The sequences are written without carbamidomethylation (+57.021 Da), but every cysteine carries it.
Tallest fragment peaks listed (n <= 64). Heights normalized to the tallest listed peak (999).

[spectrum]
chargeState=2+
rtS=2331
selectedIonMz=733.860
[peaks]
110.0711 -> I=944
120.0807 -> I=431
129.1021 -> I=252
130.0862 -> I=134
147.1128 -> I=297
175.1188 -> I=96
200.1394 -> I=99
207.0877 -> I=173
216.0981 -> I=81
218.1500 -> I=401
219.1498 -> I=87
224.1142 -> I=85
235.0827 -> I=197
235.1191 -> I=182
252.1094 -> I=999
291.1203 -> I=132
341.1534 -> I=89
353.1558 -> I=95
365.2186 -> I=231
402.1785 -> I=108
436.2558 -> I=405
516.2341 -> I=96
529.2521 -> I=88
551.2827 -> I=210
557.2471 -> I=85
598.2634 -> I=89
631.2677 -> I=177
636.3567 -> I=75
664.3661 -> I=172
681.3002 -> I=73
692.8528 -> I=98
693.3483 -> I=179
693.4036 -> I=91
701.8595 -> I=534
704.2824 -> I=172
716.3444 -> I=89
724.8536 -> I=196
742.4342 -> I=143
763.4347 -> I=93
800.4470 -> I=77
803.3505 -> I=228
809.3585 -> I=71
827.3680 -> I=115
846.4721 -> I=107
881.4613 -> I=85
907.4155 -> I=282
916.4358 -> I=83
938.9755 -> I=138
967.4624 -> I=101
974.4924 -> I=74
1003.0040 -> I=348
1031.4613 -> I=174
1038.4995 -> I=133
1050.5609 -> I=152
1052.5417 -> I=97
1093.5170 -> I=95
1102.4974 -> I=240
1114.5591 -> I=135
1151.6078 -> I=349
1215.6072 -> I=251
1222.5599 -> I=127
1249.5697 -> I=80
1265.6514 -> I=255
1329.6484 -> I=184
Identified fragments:
m/z 147.1128: y1+
m/z 218.1500: y2+
m/z 365.2186: y3+
m/z 436.2558: y4+
m/z 551.2827: y5+
m/z 664.3661: y6+
m/z 763.4347: y7+
m/z 1114.5591: y10+
m/z 1215.6072: y11+
m/z 1329.6484: y12+
m/z 252.1094: b2+
m/z 353.1558: b3+
m/z 557.2471: b5+
m/z 704.2824: b6+
m/z 803.3505: b7+
m/z 402.1785: b7++
m/z 916.4358: b8+
m/z 1031.4613: b9+
m/z 516.2341: b9++
m/z 1102.4974: b10+
m/z 1249.5697: b11+
m/z 129.1021: y1-H2O+
m/z 130.0862: y1-NH3+
m/z 200.1394: y2-H2O+
m/z 846.4721: y8-CH4SO+
m/z 1050.5609: y10-CH4SO+
m/z 1151.6078: y11-CH4SO+
m/z 1265.6514: y12-CH4SO+
m/z 235.0827: b2-NH3+
m/z 967.4624: b9-CH4SO+
m/z 1038.4995: b10-CH4SO+
m/z 224.1142: a2+
m/z 529.2521: a5+
m/z 701.8595: parent-CH4SO++
m/z 724.8536: parent-H2O++
m/z 216.0981: internal-NT
m/z 110.0711: Imm-H
m/z 120.0807: Imm-F
Proposed sequence: HNTGFM[Oxidation]VLDAFAK
ID confidence: near certain, 99%
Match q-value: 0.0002 | Protein: Peptidyl-tRNA hydrolase (pth, A0A2G8I5I4) | Residues: 21-33 | Precursor neutral mass: 1465.705 Da | Order not fixed by the main ion series: G4-F5
Probable second peptide in the scan: FVESVYIPDEDR [z=2] - y1+ 175.1188, y5+ 631.2677, y7+ 907.4155, y9+ 1093.5170, y10+ 1222.5599

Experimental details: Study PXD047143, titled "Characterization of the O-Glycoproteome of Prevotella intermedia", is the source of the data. Taxonomy: Prevotella intermedia ATCC 25611 = DSM 20706. Sample conditions: strain: ATCC 25611. The protease here was trypsin. Note that the data were acquired on Orbitrap Fusion Lumos with HCD fragmentation.